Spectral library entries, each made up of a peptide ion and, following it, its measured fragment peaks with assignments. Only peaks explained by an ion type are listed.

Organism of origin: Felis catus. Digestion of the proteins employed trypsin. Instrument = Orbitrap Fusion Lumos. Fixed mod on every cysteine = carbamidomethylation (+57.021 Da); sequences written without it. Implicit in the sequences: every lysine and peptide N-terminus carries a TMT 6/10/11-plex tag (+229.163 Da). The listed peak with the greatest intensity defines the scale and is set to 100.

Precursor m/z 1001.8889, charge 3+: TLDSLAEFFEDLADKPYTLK
120.08 ... 9 imm. F, 230.17 ... 100 intact tag, 331.22 ... 30 b(1), 376.28 ... 31 y(1), 444.30 ... 12 b(2), 559.33 ... 52 b(3), 604.39 ... 60 y(6)²⁺, 604.90 ... 61 y(6)²⁺ 13C, 646.36 ... 43 b(4), 753.47 ... 20 y(4)
753.97 ... 28 y(9)²⁺, 754.47 ... 28 y(9)²⁺ 13C, 759.44 ... 28 b(5), 830.48 ... 23 b(6), 850.52 ... 63 y(5), 959.53 ... 37 b(7), 996.22 ... 16 prec-NH3³⁺, 1123.10 ... 16 y(15)²⁺, 1207.78 ... 16 y(6)
Chance of being right: 99%

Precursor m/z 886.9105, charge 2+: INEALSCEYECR
112.09 ... 6 imm. R-NH3, 136.08 ... 11 imm. Y, 158.09 ... 15 y(1)-NH3, 175.12 ... 23 y(1), 230.17 ... 100 intact tag, 315.26 ... 43 a(1), 318.12 ... 17 y(2)-NH3, 335.15 ... 53 y(2), 343.25 ... 44 b(1), 457.30 ... 20 b(2)
558.34 ... 20 a(3), 586.34 ... 30 b(3), 627.25 ... 25 y(4), 629.38 ... 9 a(4), 657.37 ... 44 b(4), 770.46 ... 35 b(5), 839.48 ... 11 b(6)-H2O, 857.49 ... 23 b(6), 877.90 ... 23 prec-H2O²⁺, 878.39 ... 31 prec-NH3²⁺
999.50 ... 8 b(7)-H2O, 1003.36 ... 30 y(7), 1017.52 ... 18 b(7), 1116.44 ... 12 y(8), 1146.56 ... 34 b(8), 1187.47 ... 47 y(9), 1281.62 ... 8 a(9), 1309.62 ... 15 b(9), 1316.52 ... 13 y(10), 1430.56 ... 67 y(11)
1438.66 ... 10 b(10)
Chance of being right: 99%

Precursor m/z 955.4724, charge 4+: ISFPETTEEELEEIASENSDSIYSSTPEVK
102.05 ... 7 imm. E, 136.08 ... 8 imm. Y, 199.11 ... 6 int TP, 227.10 ... 8 int PE, 230.17 ... 17 intact tag, 231.10 ... 7 int ET, 241.08 ... 8 int EE-H2O, 243.13 ... 13 int EL, 259.09 ... 21 int EE, 343.25 ... 9 b(1)
351.22 ... 19 y(4)²⁺, 372.18 ... 9 int EEL, 376.28 ... 37 y(1), 430.29 ... 14 b(2), 475.34 ... 28 y(2), 577.35 ... 29 b(3), 604.39 ... 8 y(3), 701.44 ... 100 y(4), 802.48 ... 5 y(5), 803.45 ... 17 b(5)
886.49 ... 6 b(6)-H2O, 889.52 ... 10 y(6), 904.50 ... 24 b(6), 976.55 ... 16 y(7), 987.53 ... 9 b(7)-H2O, 1005.54 ... 19 b(7), 1134.59 ... 22 b(8), 1139.61 ... 16 y(8), 1263.63 ... 17 b(9), 1392.67 ... 25 b(10)
Chance of being right: 99%

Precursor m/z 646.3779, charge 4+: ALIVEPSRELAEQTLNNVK
101.07 ... 6 imm. Q, 102.05 ... 9 imm. E, 229.09 ... 6 int NN, 230.17 ... 31 intact tag, 273.21 ... 6 a(1), 301.21 ... 9 b(1), 376.27 ... 100 y(1), 414.29 ... 19 b(2), 475.34 ... 40 y(2), 527.37 ... 28 b(3)
589.39 ... 25 y(3), 612.86 ... 6 b(9)²⁺, 626.44 ... 20 b(4), 669.40 ... 13 b(10)²⁺, 686.40 ... 20 y(4)-NH3, 703.43 ... 42 y(4), 704.92 ... 35 b(11)²⁺, 755.48 ... 17 b(5), 769.44 ... 67 b(12)²⁺, 833.47 ... 57 b(13)²⁺
874.99 ... 37 b(14)-H2O²⁺, 883.99 ... 40 b(14)²⁺, 940.53 ... 7 b(15)²⁺, 997.55 ... 10 b(16)²⁺, 1046.06 ... 6 b(17)-NH3²⁺, 1054.57 ... 6 b(17)²⁺
Chance of being right: 99%

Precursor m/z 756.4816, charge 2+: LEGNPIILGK
230.17 ... 100 intact tag, 315.26 ... 18 a(1), 343.25 ... 42 b(1), 376.27 ... 34 y(1), 433.30 ... 63 y(2), 444.30 ... 6 a(2), 472.30 ... 38 b(2), 529.32 ... 18 b(3), 546.38 ... 62 y(3), 615.36 ... 39 a(4)
643.36 ... 100 b(4), 659.46 ... 54 y(4), 740.41 ... 20 b(5), 747.97 ... 40 prec-NH3²⁺, 772.54 ... 6 y(5), 825.50 ... 19 a(6), 853.50 ... 57 b(6), 869.60 ... 85 y(6), 938.58 ... 10 a(7), 966.58 ... 43 b(7)
983.64 ... 11 y(7), 1040.66 ... 29 y(8), 1079.66 ... 24 b(8), 1169.70 ... 22 y(9)
Chance of being right: 99%